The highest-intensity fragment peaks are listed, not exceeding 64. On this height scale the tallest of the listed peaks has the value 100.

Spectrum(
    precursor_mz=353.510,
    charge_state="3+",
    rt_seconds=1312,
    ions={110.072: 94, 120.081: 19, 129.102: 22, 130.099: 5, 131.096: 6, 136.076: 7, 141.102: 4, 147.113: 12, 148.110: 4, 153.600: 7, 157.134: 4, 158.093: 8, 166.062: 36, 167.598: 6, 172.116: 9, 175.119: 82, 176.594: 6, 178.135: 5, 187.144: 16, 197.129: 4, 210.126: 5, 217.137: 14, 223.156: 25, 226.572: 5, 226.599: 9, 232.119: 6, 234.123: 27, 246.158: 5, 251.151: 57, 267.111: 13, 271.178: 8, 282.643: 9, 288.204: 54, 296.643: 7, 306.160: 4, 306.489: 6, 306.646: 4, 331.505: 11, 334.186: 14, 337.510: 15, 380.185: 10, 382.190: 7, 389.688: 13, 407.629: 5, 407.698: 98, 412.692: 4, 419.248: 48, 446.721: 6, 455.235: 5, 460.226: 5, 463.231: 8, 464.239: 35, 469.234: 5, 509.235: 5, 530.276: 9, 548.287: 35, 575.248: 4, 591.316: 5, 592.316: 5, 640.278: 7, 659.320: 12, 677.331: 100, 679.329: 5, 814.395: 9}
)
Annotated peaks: 175.119: y1 +R, 288.204: y2 +I, 419.248: y3 +M, 210.126: y3²⁺, 548.287: y4 +E, 677.331: y5 +E, 814.395: y6 +H, 407.698: y6²⁺, 464.239: y7²⁺ +L, 382.190: b3 +MLH, 640.278: b5 +EE, 158.093: y1-NH3, 271.178: y2-NH3, 530.276: y4-H2O, 659.320: y5-H2O, 455.235: y7-H2O²⁺, 217.137: a2, 223.156: internal LH-CO, 251.151: internal LH, 267.111: internal HE, 509.235: internal LHEE, 110.072: immonium H
Sequence: MLHEEMIR
Reliability: 99%
Could also be: none close
PTMs: none; Monoisotopic mass: 1057.5049 Da; Share of listed intensity explained: 66%; Bond coverage: 7 of 7; Precursor neutral mass: 1057.508 Da

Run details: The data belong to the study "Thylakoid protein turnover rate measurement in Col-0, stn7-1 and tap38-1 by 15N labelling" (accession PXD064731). The sample was prepared from Arabidopsis thaliana. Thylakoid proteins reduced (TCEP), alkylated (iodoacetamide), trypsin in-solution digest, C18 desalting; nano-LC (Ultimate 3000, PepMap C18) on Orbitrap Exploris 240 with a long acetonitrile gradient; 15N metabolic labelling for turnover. Recorded for this sample: strain: Col-0; genotype: wild type; treatment: 15N metabolic labelling. The protease here was trypsin. Measured on Orbitrap Exploris 240 (HCD).